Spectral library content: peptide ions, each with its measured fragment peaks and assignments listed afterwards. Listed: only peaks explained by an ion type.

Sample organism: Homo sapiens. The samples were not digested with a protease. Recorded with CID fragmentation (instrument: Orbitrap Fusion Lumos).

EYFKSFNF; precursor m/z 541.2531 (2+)
166.086 25 [y1]
262.118 6 [y2-H2O]
263.102 10 [y2-NH3]
265.118 3 [a2]
275.102 6 [b2-H2O]
280.128 51 [y2]
410.170 3 [y3-NH3]
422.170 18 [b3-H2O]
427.198 5 [y3]
449.706 6 [b7-H2O^2]
510.267 36 [int. FKSF]
514.229 54 [y4]
550.265 44 [b4-H2O]
625.301 5 [y5-NH3]
637.299 5 [b5-H2O]
642.323 32 [y5]
784.366 68 [b6-H2O]
789.392 17 [y6]
898.409 100 [b7-H2O]
899.398 80 [b7-NH3]
916.420 6 [b7]
How sure: 0.99

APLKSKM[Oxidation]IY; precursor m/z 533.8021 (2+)
264.170 5 [b3-H2O]
282.181 5 [b3]
295.165 6 [y2]
386.723 3 [b7^2]
393.214 1 [y6^2]
410.276 5 [b4]
434.259 4 [b8-H2O^2]
442.199 1 [y3]
443.264 49 [b8^2]
449.756 5 [y7^2]
466.284 4 [y8-CH4SO^2]
466.785 4 [y8-CH4SO^2 13C]
476.253 1 [int. SKM[Oxidation]I]
489.278 1 [y8-H2O^2]
498.283 18 [y8^2]
501.802 100 [precursor-CH4SO^2]
570.298 2 [y4]
593.329 3 [y5-CH4SO]
625.402 7 [b6]
639.314 1 [y5-H2O]
657.326 17 [y5]
721.423 1 [y6-CH4SO]
754.427 6 [b7-H2O]
772.438 4 [b7]
785.423 15 [y6]
898.507 9 [y7]
How sure: 0.99

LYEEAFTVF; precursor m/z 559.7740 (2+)
166.086 4 [y1]
173.128 8 [int. TV-CO]
201.123 10 [int. TV]
366.201 50 [y3]
513.270 18 [y4]
584.307 2 [y5]
606.276 20 [b5]
753.345 100 [b6]
854.395 4 [b7]
935.450 6 [b8-H2O]
953.463 27 [b8]
987.443 2 [y8-H2O]
How sure: 0.99